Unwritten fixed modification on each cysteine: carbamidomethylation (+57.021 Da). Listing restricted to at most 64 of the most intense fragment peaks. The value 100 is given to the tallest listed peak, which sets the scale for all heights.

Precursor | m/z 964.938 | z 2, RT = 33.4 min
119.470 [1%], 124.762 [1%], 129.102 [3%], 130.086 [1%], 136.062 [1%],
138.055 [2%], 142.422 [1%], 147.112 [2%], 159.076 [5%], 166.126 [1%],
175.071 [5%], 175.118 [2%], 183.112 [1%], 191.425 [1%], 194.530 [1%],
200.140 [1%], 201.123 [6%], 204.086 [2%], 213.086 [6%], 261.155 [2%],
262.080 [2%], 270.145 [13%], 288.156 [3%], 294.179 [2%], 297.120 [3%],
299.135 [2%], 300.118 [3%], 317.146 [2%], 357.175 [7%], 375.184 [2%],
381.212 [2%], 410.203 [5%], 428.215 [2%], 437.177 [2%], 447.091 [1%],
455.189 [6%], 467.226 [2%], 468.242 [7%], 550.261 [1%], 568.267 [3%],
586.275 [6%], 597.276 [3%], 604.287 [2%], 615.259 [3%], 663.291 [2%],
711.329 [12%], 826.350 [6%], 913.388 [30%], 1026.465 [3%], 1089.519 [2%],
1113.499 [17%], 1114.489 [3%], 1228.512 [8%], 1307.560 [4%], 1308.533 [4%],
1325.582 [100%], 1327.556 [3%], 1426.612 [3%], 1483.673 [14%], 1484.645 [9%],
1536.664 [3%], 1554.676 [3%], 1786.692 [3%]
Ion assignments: 147.11: y1 +K, 294.18: y2 +F, 381.21: y3 +S, 468.24: y4 +S, 597.28: y5 +E, 711.33: y6 +N, 826.35: y7 +D, 913.39: y8 +S, 1026.47: y9 +L, 1113.50: y10 +S, 1228.51: y11 +D, 1325.58: y12 +P, 663.29: y12++, 1426.61: y13 +T, 1483.67: y14 +G, 1554.68: y15 +A, 175.07: b2 +SS, 288.16: b3 +L, 375.18: b4 +S, 604.29: b7 +AGT, 129.10: y1-H2O, 130.09: y1-NH3, 1307.56: y12-H2O, 1308.53: y12-NH3, 1536.66: y15-H2O, 270.15: b3-H2O, 357.18: b4-H2O, 428.22: b5-H2O, 586.28: b7-H2O, 159.08: SA internal, 183.11: SL-H2O internal, 201.12: SL internal, 213.09: PD internal, 300.12: PDS internal, 317.15: SAGT internal, 615.26: PDSLSD internal
First choice: SSLSAGTPDSLSDNESSFK
Conf.: firm
Formula: C79H125N21O35 | Matched intensity: 82% | From protein: Microtubule-actin cross-linking factor 1 isoform X1 (LOC408779, A0A7M7MKD6)

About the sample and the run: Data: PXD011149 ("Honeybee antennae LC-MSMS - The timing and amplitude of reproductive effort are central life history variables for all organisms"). Sample species: Apis mellifera. Digest: trypsin. Instrument: Q Exactive.